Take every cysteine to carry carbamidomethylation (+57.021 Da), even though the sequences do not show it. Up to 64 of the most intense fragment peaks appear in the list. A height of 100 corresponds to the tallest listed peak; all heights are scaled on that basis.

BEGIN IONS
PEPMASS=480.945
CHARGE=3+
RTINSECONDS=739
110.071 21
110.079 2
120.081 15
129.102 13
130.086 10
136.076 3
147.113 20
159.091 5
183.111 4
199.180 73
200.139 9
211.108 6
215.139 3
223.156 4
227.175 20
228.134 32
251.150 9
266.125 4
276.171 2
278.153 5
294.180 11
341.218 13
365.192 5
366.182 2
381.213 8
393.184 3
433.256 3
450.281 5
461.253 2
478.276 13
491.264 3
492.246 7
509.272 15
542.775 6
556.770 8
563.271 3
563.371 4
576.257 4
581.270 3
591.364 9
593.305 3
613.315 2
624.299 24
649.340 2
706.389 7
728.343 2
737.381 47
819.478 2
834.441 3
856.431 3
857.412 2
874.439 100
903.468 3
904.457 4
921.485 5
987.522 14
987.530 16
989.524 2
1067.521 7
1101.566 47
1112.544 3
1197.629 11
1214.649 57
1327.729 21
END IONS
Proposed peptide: LLLNLHLDQSFK - very strong, 99%
Calculated monoisotopic mass: 1439.8136 Da; Explained intensity: 82%; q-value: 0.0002; Measured neutral mass: 1439.813 Da
Matched peaks:
147.113	y1
294.180	y2
381.213	y3
509.272	y4
624.299	y5
737.381	y6
874.439	y7
987.530	y8
1101.566	y9
1214.649	y10
1327.729	y11
227.175	b2
129.102	y1-H2O
130.086	y1-NH3
276.171	y2-H2O
491.264	y4-H2O
492.246	y4-NH3
856.431	y7-H2O
857.412	y7-NH3
542.775	y9-NH3++
1197.629	y10-NH3
199.180	a2
200.139	internal LN-CO
223.156	internal LH-CO
228.134	internal LN
251.150	internal LH
341.218	internal LLN
365.192	internal NLH
478.276	internal LNLH
110.071	immonium H
120.081	immonium F

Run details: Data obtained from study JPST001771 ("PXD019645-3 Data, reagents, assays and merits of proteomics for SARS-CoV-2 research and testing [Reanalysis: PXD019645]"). The sample: material: cells. The digestion used trypsin. Instrument of acquisition: Orbitrap Fusion Lumos.